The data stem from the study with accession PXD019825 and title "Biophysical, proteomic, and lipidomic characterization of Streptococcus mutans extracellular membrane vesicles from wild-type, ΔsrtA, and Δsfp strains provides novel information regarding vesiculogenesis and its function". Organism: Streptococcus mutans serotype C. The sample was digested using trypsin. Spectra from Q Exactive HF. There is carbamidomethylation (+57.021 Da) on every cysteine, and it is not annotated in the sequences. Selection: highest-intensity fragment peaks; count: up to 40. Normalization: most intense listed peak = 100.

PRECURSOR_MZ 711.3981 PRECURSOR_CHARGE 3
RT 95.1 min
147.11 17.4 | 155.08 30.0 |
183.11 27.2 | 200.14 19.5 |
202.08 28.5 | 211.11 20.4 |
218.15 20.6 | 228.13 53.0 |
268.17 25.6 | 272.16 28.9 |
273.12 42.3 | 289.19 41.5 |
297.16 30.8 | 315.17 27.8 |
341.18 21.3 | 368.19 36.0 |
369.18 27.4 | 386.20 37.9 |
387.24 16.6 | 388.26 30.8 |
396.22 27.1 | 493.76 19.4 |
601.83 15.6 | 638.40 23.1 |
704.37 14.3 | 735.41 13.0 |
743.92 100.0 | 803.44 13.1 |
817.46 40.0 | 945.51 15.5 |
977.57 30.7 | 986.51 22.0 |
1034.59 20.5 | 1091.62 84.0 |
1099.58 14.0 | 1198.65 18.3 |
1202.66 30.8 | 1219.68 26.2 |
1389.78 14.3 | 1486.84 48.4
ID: INSAIFPGLQGGPLEHIVAAK, firm
PTMs: none; Elemental formula: C98H158N26O27; Calculated mass: 2131.1790 Da; Error: -3.0 ppm; Share of listed intensity explained: 85%; Bonds covered: 15 of 20; Protein: Serine hydroxymethyltransferase (glyA, Q8DU67); Order taken from the database: I1-N2, G8-L9, P13-E15, H16-I17
Peak assignments:
147.11 17.4 [y1] | 155.08 30.0 [int(PG)] |
183.11 27.2 [unassigned] | 200.14 19.5 [a2] |
202.08 28.5 [int(NS)] | 211.11 20.4 [b2-NH3] |
218.15 20.6 [y2] | 228.13 53.0 [b2] |
268.17 25.6 [int(PGL)] | 272.16 28.9 [y3-NH3] |
273.12 42.3 [int(NSA)] | 289.19 41.5 [y3] |
297.16 30.8 [b3-H2O] | 315.17 27.8 [b3] |
341.18 21.3 [unassigned] | 368.19 36.0 [b4-H2O] |
369.18 27.4 [b4-NH3] | 386.20 37.9 [b4] |
387.24 16.6 [unassigned] | 388.26 30.8 [y4] |
396.22 27.1 [int(PGLQ)] | 493.76 19.4 [unassigned] |
601.83 15.6 [y12-NH3++] | 638.40 23.1 [y6] |
704.37 14.3 [unassigned] | 735.41 13.0 [y15-NH3++] |
743.92 100.0 [y15++] | 803.44 13.1 [unassigned] |
817.46 40.0 [y16++] | 945.51 15.5 [unassigned] |
977.57 30.7 [y9] | 986.51 22.0 [unassigned] |
1034.59 20.5 [y10] | 1091.62 84.0 [y11] |
1099.58 14.0 [unassigned] | 1198.65 18.3 [unassigned] |
1202.66 30.8 [y12-NH3] | 1219.68 26.2 [y12] |
1389.78 14.3 [y14] | 1486.84 48.4 [y15]